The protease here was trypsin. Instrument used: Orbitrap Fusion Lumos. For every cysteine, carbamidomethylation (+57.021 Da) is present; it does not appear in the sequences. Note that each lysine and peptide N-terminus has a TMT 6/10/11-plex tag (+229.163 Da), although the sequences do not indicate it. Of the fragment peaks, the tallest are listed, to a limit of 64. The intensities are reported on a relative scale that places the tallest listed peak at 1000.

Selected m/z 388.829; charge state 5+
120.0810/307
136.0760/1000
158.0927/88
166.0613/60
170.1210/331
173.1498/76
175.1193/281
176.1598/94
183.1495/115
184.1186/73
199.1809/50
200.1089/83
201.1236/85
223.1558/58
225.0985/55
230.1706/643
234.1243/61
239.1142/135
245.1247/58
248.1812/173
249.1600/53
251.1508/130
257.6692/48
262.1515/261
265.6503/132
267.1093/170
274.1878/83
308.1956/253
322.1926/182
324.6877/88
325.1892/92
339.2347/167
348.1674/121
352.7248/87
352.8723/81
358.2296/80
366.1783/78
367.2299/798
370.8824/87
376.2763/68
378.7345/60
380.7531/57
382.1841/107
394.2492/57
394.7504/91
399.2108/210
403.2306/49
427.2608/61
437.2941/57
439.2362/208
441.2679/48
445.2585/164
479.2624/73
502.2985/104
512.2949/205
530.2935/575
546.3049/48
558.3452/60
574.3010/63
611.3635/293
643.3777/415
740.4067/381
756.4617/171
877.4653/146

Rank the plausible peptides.
HYLLPPIHEVIHSR
Est. probability: 0.99

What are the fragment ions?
[(175.1193, "y1 +R"), (262.1515, "y2 +S"), (399.2108, "y3 +H"), (200.1089, "y3^2"), (512.2949, "y4 +I"), (611.3635, "y5 +V"), (740.4067, "y6 +E"), (877.4653, "y7 +H"), (439.2362, "y7^2"), (367.2299, "b1 +H"), (184.1186, "b1^2"), (530.2935, "b2 +Y"), (265.6503, "b2^2"), (643.3777, "b3 +L"), (322.1926, "b3^2"), (756.4617, "b4 +L"), (378.7345, "b4^2"), (427.2608, "b5^2 +P"), (158.0927, "y1-NH3"), (245.1247, "y2-NH3"), (382.1841, "y3-NH3"), (339.2347, "a1"), (502.2985, "a2"), (223.1558, "internal IH-CO"), (225.0985, "internal HS"), (239.1142, "internal HE-CO"), (251.1508, "internal IH"), (267.1093, "internal HE"), (308.1956, "internal LPP"), (348.1674, "internal HEV-H2O"), (366.1783, "internal HEV"), (445.2585, "internal PPIH"), (479.2624, "internal IHEV"), (574.3010, "internal PPIHE"), (136.0760, "imm(Y)"), (230.1706, "intact tag")]

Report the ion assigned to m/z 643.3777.
m/z 643.3777 is b3: the first 3 residues (HYL), charge 1+.

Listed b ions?
b1, b2, b3, b4 and b5.

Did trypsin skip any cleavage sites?
It has none.

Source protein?
Hyaluronan and proteoglycan link protein 2 (Hapln2, Q9ESM3), residues 36 to 49.